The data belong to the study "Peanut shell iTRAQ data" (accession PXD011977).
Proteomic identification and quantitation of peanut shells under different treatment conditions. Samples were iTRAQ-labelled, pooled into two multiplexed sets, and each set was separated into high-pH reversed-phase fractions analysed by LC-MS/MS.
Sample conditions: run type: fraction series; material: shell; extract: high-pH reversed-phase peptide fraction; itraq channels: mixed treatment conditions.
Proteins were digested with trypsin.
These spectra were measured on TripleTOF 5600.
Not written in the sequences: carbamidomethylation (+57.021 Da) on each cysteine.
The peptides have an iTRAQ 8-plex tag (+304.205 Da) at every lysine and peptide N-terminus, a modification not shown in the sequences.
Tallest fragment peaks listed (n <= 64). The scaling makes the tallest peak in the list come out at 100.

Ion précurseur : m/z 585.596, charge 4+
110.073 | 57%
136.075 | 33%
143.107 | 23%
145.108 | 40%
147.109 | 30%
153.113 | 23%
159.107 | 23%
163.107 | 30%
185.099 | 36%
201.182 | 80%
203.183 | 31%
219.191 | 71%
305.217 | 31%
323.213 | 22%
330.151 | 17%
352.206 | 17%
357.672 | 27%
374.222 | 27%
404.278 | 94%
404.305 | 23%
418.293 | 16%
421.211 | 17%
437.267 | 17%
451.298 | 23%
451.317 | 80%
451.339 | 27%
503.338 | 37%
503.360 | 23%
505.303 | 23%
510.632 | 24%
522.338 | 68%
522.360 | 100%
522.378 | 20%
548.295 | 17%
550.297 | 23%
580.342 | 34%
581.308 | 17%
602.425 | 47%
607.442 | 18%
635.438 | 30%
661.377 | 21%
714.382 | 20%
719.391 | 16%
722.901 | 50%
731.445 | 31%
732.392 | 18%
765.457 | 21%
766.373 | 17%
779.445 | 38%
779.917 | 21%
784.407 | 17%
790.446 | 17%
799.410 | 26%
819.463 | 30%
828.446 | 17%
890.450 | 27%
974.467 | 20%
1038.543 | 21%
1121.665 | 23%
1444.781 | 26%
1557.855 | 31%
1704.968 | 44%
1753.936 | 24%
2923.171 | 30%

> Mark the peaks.
- 451.317: y_1+
- 522.360: y_2+
- 635.438: y_3+
- 404.278: b_1+
- 602.425: b_3+
- 1121.665: b_7+
- 1444.781: b_10+
- 722.901: b_10++
- 1557.855: b_11+
- 779.445: b_11++
- 1704.968: b_12+
- 714.382: b_10-NH3++
- 110.073: immonium H

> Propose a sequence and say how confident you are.
VVVEPHRHEGIFIAK
Reliability: very strong, 99%